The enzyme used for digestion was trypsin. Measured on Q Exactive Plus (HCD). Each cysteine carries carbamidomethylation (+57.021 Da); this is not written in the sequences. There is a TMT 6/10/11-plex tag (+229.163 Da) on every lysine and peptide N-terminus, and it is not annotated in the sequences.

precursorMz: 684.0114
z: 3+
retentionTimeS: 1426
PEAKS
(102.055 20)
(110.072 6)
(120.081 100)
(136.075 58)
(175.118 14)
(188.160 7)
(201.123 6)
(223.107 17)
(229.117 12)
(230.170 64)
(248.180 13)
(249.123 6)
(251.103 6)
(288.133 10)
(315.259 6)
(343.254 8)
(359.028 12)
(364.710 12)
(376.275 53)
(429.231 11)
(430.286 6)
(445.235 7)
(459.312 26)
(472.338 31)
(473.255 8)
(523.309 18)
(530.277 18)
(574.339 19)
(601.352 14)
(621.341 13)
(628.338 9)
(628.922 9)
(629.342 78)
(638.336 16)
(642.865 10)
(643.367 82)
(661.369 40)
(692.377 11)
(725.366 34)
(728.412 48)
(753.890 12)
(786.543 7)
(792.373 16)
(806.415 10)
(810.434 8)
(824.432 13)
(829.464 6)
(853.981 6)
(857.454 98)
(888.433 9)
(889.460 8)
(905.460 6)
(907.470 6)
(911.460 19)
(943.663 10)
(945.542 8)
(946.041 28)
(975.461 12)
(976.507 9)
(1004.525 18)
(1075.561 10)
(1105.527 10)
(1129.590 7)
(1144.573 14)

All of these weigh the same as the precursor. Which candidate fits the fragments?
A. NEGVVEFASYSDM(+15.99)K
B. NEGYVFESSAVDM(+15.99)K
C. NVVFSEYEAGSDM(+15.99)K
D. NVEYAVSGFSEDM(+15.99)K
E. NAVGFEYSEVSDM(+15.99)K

A fits best. Tally of matched b and y ions: 13 for A, 5 for B, 4 for C, 4 for D and 5 for E.

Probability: 0.99
Peak assignments: 376.275 = y1, 523.309 = y2, 638.336 = y3, 725.366 = y4, 888.433 = y5, 975.461 = y6, 473.255 = b2, 530.277 = b3, 629.342 = b4, 728.412 = b5, 857.454 = b6, 1004.525 = b7, 1075.561 = b8, 459.312 = y2-CH4SO, 574.339 = y3-CH4SO, 661.369 = y4-CH4SO, 824.432 = y5-CH4SO, 911.460 = y6-CH4SO, 1144.573 = b9-H2O, 601.352 = a4, 829.464 = a6, 201.123 = VE-CO internal, 223.107 = SY-CO internal, 229.117 = VE internal, 251.103 = SY internal, 102.055 = immonium E, 120.081 = immonium F, 136.075 = immonium Y, 230.170 = tag ion